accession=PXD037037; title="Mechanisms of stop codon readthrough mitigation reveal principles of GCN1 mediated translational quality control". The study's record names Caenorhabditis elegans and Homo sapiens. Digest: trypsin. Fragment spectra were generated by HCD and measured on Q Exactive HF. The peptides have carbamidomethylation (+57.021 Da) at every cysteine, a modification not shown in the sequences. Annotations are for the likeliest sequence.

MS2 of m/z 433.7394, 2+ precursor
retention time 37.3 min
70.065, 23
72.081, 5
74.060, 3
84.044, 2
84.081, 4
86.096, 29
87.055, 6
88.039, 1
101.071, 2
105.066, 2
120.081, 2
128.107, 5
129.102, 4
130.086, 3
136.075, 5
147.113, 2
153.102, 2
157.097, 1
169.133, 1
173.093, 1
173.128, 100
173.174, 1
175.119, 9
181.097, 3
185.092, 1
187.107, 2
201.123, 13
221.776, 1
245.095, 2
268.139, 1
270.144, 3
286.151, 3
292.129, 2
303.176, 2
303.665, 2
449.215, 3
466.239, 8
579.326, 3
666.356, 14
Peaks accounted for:
175.119  y1 +R
303.176  y2 +Q
466.239  y3 +Y
579.326  y4 +L
666.356  y5 +S
201.123  b2 +SI
286.151  y2-NH3
449.215  y3-NH3
270.144  b3-H2O
173.128  a2
292.129  int YQ
84.044  imm Q-NH3
86.096  imm L/I
101.071  imm Q
136.075  imm Y
Candidate: SISLYQR
Probability: 99%
Runners-up: -
Modified residues: none
Chemical formula: C38H63N11O12
Monoisotopic mass: 865.4658 Da
Precursor error: -1.8 ppm
Intensity explained: 71%
Cleavages seen: 5 of 6
Source protein: Protein FAM210A (FAM210A, Q96ND0)
Position in protein: 119-125
Taxon: Homo sapiens
Precursor neutral mass: 865.464 Da
Residues the ladder does not order: S1-I2